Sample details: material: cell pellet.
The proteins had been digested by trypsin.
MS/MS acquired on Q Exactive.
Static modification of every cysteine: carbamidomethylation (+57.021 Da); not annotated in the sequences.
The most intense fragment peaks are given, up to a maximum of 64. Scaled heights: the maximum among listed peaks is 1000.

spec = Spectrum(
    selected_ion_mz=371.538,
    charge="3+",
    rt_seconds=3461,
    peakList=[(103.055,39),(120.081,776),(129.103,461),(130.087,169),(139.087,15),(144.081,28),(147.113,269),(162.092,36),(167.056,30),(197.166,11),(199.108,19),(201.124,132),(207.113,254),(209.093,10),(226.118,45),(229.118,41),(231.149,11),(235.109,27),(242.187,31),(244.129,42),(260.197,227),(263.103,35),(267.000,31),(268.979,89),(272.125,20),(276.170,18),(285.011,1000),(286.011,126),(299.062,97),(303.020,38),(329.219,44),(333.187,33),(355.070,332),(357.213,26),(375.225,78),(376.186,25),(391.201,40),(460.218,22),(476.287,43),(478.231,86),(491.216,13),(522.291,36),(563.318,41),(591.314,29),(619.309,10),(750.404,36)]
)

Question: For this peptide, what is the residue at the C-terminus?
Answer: Lysine, i.e. K.

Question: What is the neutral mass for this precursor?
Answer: By the relation M = (m/z − 1.00728) × 3, M is 1111.592 Da.

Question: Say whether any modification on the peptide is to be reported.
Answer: No, nothing to report.

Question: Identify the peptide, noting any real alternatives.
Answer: SFKDLFDLK
P(correct): 99%

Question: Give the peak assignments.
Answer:
mz,ion
120.081,imm. F
129.103,y1-H2O
130.087,y1-NH3
147.113,y1
201.124,int(DL-CO)
207.113,a2
229.118,int(DL)
235.109,b2
242.187,y2-H2O
244.129,int(KD)
260.197,y2
263.103,int(FD)
276.170,int(FK)
357.213,y3-H2O
375.225,y3
376.186,int(DLF)
391.201,int(FKD)
460.218,b4-H2O
478.231,b4
491.216,int(DLFD)
522.291,y4
563.318,a5
591.314,b5
750.404,y6